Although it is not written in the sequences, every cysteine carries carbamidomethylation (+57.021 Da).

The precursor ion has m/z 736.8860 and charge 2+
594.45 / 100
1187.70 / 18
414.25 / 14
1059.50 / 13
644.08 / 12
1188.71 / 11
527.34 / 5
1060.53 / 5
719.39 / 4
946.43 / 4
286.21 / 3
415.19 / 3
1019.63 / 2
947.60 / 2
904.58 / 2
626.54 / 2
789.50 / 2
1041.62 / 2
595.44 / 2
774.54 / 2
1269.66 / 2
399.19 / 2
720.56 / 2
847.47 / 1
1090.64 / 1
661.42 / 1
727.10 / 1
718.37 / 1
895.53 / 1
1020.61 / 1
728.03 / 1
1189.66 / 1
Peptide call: GEVPADDYVLPIGK
ID confidence: firm, 99%
Runners-up: none
Calculated monoisotopic mass: 1471.7559 Da; Mass error: +1.1 ppm; From protein: 2-oxoisovalerate dehydrogenase E1 component beta subunit (HNR31_000136, A0A7W0BYT0); Protein positions: 182-195; Taxon: Thermaerobacillus caldiproteolyticus; Stretches of unproven order: G1-E2, P4-A5, D6-V9, P11-K14
Labelled peaks:
594.45 / 100 y11++
1187.70 / 18 y11
414.25 / 14 y4
1059.50 / 13 b10
644.08 / 12 y12++
1188.71 / 11 y11 M+1
527.34 / 5 y5
1060.53 / 5 b10 M+1
719.39 / 4 n/a
946.43 / 4 b9
286.21 / 3 b3
415.19 / 3 y4 M+1
1019.63 / 2 y9
947.60 / 2 b9 M+1
904.58 / 2 n/a
626.54 / 2 n/a
789.50 / 2 n/a
1041.62 / 2 n/a
595.44 / 2 n/a
774.54 / 2 n/a
1269.66 / 2 n/a
399.19 / 2 n/a
720.56 / 2 n/a
847.47 / 1 n/a
1090.64 / 1 n/a
661.42 / 1 n/a
727.10 / 1 n/a
718.37 / 1 n/a
895.53 / 1 n/a
1020.61 / 1 y9 M+1
728.03 / 1 n/a
1189.66 / 1 n/a

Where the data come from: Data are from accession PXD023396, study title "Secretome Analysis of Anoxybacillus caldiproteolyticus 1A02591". Organism of origin: Thermaerobacillus caldiproteolyticus. Sample details: strain: 1A02591; material: culture supernatant (secretome); medium: casein medium (0.3% casein, 0.2% yeast extract, artificial seawater, pH 7.5); time: 12 h growth at 55°C; extract: TCA/acetone precipitated proteins, trypsin digest; genome: JAEILW000000000. Proteolysis was carried out with trypsin. Data were collected with CID fragmentation on LTQ Orbitrap Elite. Fragment tolerance: 0.5 m/z.